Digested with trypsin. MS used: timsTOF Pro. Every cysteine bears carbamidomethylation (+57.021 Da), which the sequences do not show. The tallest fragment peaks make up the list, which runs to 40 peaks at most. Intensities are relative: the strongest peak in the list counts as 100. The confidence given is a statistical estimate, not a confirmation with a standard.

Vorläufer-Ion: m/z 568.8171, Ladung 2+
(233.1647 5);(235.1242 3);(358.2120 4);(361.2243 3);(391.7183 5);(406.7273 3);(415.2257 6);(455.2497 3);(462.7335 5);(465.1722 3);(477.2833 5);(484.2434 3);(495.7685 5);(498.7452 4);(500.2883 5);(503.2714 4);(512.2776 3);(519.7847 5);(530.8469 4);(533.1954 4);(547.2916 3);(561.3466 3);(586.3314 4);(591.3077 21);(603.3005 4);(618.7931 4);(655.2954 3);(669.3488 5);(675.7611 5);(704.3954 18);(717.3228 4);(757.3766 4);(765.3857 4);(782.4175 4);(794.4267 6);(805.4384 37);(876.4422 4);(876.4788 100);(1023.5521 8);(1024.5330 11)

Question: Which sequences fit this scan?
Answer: LFATLDTTVR 0.99

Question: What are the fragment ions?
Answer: y_8 876.4788, y_7 805.4384, y_5 591.3077, y_6 704.3954, y_9 1023.5521, b_4-H2O 415.2257, a_2 233.1647, y_3-NH3 358.2120, y_9-H2O++ 503.2714, y_9++ 512.2776

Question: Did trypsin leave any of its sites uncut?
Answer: It has none.

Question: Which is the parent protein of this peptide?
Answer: GTPase HflX (hflX, A0A1J7BV49), residues 230 to 239.